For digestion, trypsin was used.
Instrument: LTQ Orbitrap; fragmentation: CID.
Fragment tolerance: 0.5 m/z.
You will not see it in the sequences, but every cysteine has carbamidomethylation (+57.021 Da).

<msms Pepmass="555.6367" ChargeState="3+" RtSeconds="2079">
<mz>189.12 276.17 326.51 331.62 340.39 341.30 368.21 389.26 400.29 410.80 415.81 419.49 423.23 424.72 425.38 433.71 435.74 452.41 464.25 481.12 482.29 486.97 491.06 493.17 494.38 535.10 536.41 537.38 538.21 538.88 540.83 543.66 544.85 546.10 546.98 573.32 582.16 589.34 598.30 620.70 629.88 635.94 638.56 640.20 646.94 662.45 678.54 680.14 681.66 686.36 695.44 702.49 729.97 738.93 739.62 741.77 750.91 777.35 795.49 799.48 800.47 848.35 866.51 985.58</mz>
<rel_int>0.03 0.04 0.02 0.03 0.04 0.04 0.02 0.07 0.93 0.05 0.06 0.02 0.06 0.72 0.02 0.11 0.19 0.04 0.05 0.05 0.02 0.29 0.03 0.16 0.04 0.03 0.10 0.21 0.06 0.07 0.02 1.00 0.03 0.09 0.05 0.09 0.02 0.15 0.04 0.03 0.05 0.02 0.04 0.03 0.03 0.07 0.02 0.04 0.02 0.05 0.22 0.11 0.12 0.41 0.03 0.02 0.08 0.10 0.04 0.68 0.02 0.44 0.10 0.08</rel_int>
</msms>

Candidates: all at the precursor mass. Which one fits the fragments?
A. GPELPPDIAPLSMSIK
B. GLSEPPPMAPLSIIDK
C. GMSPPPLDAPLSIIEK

Answer C: GMSPPPLDAPLSIIEK. In terms of matched b and y ions, the counts are 3 for A, 3 for B and 17 for C.

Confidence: 99%
Annotation: 189.12 -> b(2), 389.26 -> y(3), 400.29 -> y(7)++, 424.72 -> b(9)-H2O++, 433.71 -> b(9)++, 435.74 -> y(8)++, 493.17 -> y(9)++, 538.88 -> b(11)++, 573.32 -> b(12)-H2O++, 589.34 -> y(5), 646.94 -> y(12)++, 662.45 -> b(7)-H2O, 695.44 -> y(13)++ or b(14)++, 702.49 -> y(6), 729.97 -> y(14)-H2O++, 738.93 -> y(14)++, 750.91 -> b(15)-H2O++, 777.35 -> b(8)-H2O, 799.48 -> y(7), 800.47 -> y(7) isotope, 866.51 -> b(9), 985.58 -> y(9)